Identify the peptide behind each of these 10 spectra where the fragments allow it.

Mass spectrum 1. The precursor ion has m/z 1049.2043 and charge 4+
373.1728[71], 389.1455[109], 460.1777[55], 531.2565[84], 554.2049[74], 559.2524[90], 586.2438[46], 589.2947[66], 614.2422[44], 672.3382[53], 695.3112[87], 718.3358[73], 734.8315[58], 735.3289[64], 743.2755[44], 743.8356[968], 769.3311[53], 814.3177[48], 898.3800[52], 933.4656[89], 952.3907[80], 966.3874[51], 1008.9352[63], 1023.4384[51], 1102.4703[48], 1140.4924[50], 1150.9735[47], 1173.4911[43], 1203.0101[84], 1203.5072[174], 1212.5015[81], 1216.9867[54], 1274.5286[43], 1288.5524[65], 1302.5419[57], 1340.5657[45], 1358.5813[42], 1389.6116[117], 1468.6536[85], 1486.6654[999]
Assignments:
* 589.2947 = y6
* 718.3358 = y7
* 933.4656 = y9
* 1389.6116 = y13
* 695.3112 = y13++
* 1486.6654 = y14
* 743.8356 = y14++
* 1203.0101 = y22++
* 373.1728 = b4
* 559.2524 = b5
* 672.3382 = b6
* 1468.6536 = y14-H2O
* 734.8315 = y14-H2O++
* 735.3289 = y14-NH3++
* 531.2565 = a5
* 389.1455 = internal SDW
* 1203.5072 = y22++ M+1
Sequence: AVSDWIDEQEKGSSEQAESDNM[Carbamidomethyl]DVPPEDDSKEGAGEQK
Confidence: very low
Alternatives: AVSDWIDEQEKGSSEQAESD[Carbamidomethyl]NMDVPPEDDSKEGAGEQK (very low); AVSDWIDEQEKGSSEQAESDNMD[Carbamidomethyl]VPPEDDSKEGAGEQK (very low); AVSDWIDEQEKGSSEQAE[Carbamidomethyl]SDNMDVPPEDDSKEGAGEQK (very low)
Same sequence; the site is what is uncertain.

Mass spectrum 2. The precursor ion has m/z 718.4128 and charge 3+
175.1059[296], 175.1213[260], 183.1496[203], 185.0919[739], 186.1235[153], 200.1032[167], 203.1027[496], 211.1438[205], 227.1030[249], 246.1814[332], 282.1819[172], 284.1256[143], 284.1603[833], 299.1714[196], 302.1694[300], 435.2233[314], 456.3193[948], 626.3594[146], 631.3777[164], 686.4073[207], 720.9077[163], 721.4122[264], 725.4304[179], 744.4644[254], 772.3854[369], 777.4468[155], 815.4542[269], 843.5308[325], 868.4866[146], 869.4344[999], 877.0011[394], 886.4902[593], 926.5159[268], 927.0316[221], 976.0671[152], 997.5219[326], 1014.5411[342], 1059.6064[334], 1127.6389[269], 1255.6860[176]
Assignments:
* 246.1814 = y2
* 456.3193 = y4
* 686.4073 = y6
* 815.4542 = y7
* 886.4902 = y8
* 1014.5411 = y9
* 1127.6389 = y10
* 1255.6860 = y11
* 720.9077 = y12++
* 777.4468 = y13++
* 877.0011 = y15++
* 926.5159 = y16++
* 976.0671 = y17++
* 203.1027 = b2
* 302.1694 = b3
* 868.4866 = y8-H2O
* 997.5219 = y9-NH3
* 185.0919 = b2-H2O
* 284.1603 = b3-H2O
* 175.1059 = a2
* 183.1496 = internal PI-CO
* 200.1032 = internal AQ
* 211.1438 = internal PI
* 227.1030 = internal EP
* 299.1714 = internal VAQ
* 721.4122 = y12++ M+1
Sequence: TTVVAQLK[Carbamidomethyl]QLQAETEPIVK
Confidence: fairly high
Alternatives: none
Molecular formula: C95H165N25O31
Residues the ladder does not order: A5-Q6, T14-E15, P16-I17, V18-K19

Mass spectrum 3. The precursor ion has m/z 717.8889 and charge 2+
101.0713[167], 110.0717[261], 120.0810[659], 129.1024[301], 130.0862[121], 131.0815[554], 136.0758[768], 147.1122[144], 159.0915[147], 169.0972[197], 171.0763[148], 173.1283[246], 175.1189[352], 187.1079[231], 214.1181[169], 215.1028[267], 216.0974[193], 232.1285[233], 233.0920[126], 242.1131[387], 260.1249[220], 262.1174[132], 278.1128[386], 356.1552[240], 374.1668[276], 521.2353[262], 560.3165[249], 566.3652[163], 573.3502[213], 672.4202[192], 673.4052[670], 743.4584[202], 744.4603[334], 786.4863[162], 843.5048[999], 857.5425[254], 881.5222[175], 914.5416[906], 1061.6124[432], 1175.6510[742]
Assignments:
* 175.1189 = y1
* 560.3165 = y5
* 673.4052 = y6
* 786.4863 = y7
* 843.5048 = y8
* 914.5416 = y9
* 1061.6124 = y10
* 1175.6510 = y11
* 260.1249 = b2
* 374.1668 = b3
* 521.2353 = b4
* 242.1131 = b2-H2O
* 356.1552 = b3-H2O
* 131.0815 = a1
* 232.1285 = a2
* 216.0974 = internal TN
* 262.1174 = internal NF
* 101.0713 = Q immonium
* 120.0810 = F immonium
Sequence: [Carbamidomethyl]-TTNFAGILSQGLR
Confidence: medium
Alternatives: none

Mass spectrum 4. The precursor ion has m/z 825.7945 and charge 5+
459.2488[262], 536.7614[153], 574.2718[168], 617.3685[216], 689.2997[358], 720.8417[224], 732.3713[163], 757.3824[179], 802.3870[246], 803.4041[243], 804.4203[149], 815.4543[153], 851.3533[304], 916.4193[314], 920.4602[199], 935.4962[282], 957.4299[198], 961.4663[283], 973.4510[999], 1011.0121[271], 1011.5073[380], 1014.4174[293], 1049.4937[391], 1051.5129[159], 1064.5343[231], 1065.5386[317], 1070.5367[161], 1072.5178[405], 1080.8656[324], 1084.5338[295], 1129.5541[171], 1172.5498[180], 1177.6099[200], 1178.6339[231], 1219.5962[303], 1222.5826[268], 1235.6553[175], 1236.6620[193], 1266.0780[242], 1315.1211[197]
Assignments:
* 459.2488 = y3
* 574.2718 = y4
* 689.2997 = y5
* 802.3870 = y6
* 916.4193 = y7
* 973.4510 = y8
* 1072.5178 = y9
* 536.7614 = y9++
* 1219.5962 = y10
Sequence: FQGEYGSDPEERPPNLKRPEDYEAVFVGNIDDHFR picked at isotope +2
Confidence: low
Alternatives: none

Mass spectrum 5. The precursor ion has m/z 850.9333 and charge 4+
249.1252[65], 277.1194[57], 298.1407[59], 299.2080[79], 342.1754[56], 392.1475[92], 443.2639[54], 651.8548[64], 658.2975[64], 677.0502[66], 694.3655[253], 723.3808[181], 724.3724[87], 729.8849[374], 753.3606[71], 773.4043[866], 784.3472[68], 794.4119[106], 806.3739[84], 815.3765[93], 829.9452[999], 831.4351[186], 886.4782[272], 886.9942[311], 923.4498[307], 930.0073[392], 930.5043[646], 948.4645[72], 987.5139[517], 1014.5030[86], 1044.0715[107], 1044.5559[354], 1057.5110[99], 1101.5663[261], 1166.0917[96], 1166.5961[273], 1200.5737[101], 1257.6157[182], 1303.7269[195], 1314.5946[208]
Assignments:
* 831.4351 = y7
* 694.3655 = y12++
* 729.8849 = y13++
* 773.4043 = y14++
* 829.9452 = y15++
* 886.4782 = y16++
* 930.0073 = y17++
* 987.5139 = y18++
* 1044.0715 = y19++
* 1101.5663 = y20++
* 1166.0917 = y21++
* 299.2080 = b2
* 723.3808 = b6
* 794.4119 = b7
* 923.4498 = b8
* 1314.5946 = b11
* 815.3765 = b14++
* 1057.5110 = y9-NH3
* 1257.6157 = y11-NH3
* 806.3739 = b14-H2O++
* 249.1252 = internal EF-CO
* 277.1194 = internal EF
* 392.1475 = internal FED
* 930.5043 = y17++ M+1
Sequence: [Carbamidomethyl]-LKGFGYAEFEDLDSLLSALSLNEESLGNRR
Confidence: low
Alternatives: LK[Carbamidomethyl]GFGYAEFEDLDSLLSALSLNEESLGNRR (very low)
Same sequence; the site is what is uncertain.

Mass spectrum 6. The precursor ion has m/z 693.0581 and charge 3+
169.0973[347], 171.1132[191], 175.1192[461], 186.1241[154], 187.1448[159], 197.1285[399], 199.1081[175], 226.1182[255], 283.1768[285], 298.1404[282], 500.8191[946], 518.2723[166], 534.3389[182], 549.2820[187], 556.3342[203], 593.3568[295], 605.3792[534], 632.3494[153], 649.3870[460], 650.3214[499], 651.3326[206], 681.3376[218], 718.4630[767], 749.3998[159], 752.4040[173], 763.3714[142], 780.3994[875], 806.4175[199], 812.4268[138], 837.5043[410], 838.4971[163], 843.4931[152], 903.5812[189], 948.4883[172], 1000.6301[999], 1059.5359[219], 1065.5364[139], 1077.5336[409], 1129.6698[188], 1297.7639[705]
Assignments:
* 175.1192 = y1
* 534.3389 = y4
* 605.3792 = y5
* 718.4630 = y6
* 903.5812 = y7
* 1000.6301 = y8
* 500.8191 = y8++
* 1129.6698 = y9
* 1297.7639 = y11
* 649.3870 = y11++
* 518.2723 = b5
* 681.3376 = b6
* 780.3994 = b7
* 948.4883 = b9
* 1077.5336 = b10
* 556.3342 = y9-H2O++
* 763.3714 = b7-NH3
* 1059.5359 = b10-H2O
* 752.4040 = a7
* 169.0973 = internal PA
* 197.1285 = internal VP
* 283.1768 = internal PK[Carbamidomethyl]
* 298.1404 = internal PAE
Sequence: KAGNFYVPAEPK[Carbamidomethyl]LAFVIR
Confidence: fairly high
Alternatives: none
Molecular formula: C99H153N25O24
Residues the ladder does not order: K1-F5, P8-A9, F15-I17

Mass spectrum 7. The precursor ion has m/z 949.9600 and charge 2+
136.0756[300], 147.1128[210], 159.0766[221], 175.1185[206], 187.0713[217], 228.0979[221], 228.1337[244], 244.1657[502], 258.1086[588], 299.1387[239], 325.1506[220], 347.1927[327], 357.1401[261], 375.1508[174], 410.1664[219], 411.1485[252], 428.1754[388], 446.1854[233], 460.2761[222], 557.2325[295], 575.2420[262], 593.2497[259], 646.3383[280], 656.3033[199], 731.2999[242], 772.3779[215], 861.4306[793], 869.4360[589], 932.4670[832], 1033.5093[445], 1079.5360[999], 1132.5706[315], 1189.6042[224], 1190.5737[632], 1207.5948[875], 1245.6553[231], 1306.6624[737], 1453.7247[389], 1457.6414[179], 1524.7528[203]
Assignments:
* 147.1128 = y1
* 347.1927 = y3
* 460.2761 = y4
* 646.3383 = y5
* 861.4306 = y7
* 932.4670 = y8
* 1079.5360 = y9
* 1207.5948 = y10
* 1306.6624 = y11
* 1453.7247 = y12
* 375.1508 = b4
* 446.1854 = b5
* 1190.5737 = y10-NH3
* 228.0979 = b3-H2O
* 357.1401 = b4-H2O
* 428.1754 = b5-H2O
* 575.2420 = b6-H2O
* 159.0766 = internal TG
* 187.0713 = internal GE
* 228.1337 = internal VQ
* 258.1086 = internal GEA
Sequence: STGEAFVQFASQE[Carbamidomethyl]IAEK
Confidence: medium
Alternatives: none

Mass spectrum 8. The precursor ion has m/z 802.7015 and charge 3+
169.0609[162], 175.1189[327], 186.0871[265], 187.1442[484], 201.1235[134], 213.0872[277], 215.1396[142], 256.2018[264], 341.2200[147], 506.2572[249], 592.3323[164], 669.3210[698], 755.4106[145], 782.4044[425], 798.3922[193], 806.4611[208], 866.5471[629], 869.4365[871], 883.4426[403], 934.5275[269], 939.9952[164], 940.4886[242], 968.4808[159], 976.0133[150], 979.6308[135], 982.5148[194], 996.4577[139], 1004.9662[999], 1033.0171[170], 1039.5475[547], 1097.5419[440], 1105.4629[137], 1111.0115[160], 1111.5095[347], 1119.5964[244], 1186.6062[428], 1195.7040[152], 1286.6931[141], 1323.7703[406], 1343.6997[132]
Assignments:
* 175.1189 = y1
* 506.2572 = y4
* 669.3210 = y5
* 782.4044 = y6
* 869.4365 = y7
* 982.5148 = y8
* 1039.5475 = y9
* 1186.6062 = y10
* 1111.0115 = y19++
* 186.0871 = b2
* 169.0609 = b2-NH3
* 1111.5095 = y19++ M+1
Sequence: ANPDPNC[Carbamidomethyl]C[Carbamidomethyl]LGVFGLSLYTTER with a sodium ion in place of a proton (+21.982 Da); the site is not settled
Confidence: low
Alternatives: none

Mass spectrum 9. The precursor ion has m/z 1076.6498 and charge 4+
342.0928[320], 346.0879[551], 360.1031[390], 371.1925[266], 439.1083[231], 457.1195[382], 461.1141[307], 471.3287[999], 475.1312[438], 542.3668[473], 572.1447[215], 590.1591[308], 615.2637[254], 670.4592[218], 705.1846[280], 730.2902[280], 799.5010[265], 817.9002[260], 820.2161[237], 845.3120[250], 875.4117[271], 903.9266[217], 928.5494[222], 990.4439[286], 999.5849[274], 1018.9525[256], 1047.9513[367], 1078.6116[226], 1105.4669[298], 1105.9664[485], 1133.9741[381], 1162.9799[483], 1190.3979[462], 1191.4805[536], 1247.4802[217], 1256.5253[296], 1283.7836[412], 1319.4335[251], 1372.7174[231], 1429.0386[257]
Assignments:
* 471.3287 = y4
* 542.3668 = y5
* 670.4592 = y6
* 799.5010 = y7
* 928.5494 = y8
* 999.5849 = y9
* 817.9002 = y14++
* 875.4117 = y15++
* 990.4439 = y17++
* 1047.9513 = y18++
* 1105.4669 = y19++
* 1162.9799 = y20++
* 371.1925 = b4
* 615.2637 = b6
* 730.2902 = b7
* 845.3120 = b8
* 1190.3979 = b11
* 1319.4335 = b12
* 342.0928 = internal DED-H2O
* 346.0879 = internal DDD
* 360.1031 = internal DED
* 461.1141 = internal DDDD
* 475.1312 = internal DEDD
* 1105.9664 = y19++ M+1
Sequence: LAADEDDDDDDEED[Carbamidomethyl]DDEDDDDDDFDDEEAEEKAPVKK
Confidence: very low
Alternatives: LAADEDDDDDDEEDD[Carbamidomethyl]DEDDDDDDFDDEEAEEKAPVKK (very low); LAADEDDDDDDEEDDD[Carbamidomethyl]EDDDDDDFDDEEAEEKAPVKK (very low); LAADEDDDDDDEE[Carbamidomethyl]DDDEDDDDDDFDDEEAEEKAPVKK (very low)
Same sequence; the site is what is uncertain.

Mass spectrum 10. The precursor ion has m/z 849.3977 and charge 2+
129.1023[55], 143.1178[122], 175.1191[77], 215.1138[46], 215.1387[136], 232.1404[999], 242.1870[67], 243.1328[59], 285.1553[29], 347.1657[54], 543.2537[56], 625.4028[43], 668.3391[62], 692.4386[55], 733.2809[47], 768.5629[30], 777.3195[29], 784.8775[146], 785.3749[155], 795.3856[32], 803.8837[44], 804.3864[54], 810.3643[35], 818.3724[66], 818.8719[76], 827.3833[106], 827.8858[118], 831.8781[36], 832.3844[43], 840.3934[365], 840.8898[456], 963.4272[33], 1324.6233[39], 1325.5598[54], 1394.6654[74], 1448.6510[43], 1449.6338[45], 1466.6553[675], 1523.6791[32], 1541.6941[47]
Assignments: none made
Sequence: no reliable match

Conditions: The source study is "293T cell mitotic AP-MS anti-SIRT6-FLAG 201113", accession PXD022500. Species: Homo sapiens. The study asks how SIRT6 and the anaphase-promoting complex (APC/C) regulate each other during mitosis. HEK293T cells stably expressing FLAG-tagged SIRT6 or an empty vector were arrested in mitosis with paclitaxel, and anti-FLAG immunoprecipitates were analysed by affinity purification mass spectrometry to find SIRT6 interaction partners. Paclitaxel-arrested 293T cells lysed, anti-FLAG immunoprecipitation, SDS-PAGE, in-gel tryptic digestion; nano-LC C18 120 min gradient, Q Exactive HF-X DDA, ion trap CID MS/MS; Sequest HT/Proteome Discoverer and SAINT scoring. Recorded for this sample: strain: HEK293T; material: cells; treatment: paclitaxel (mitotic arrest); time: mitosis; medium: DMEM with 10% fetal bovine serum; extract: anti-FLAG immunoprecipitation, in-gel digest. Digestion enzyme: trypsin. Fragmentation method: HCD.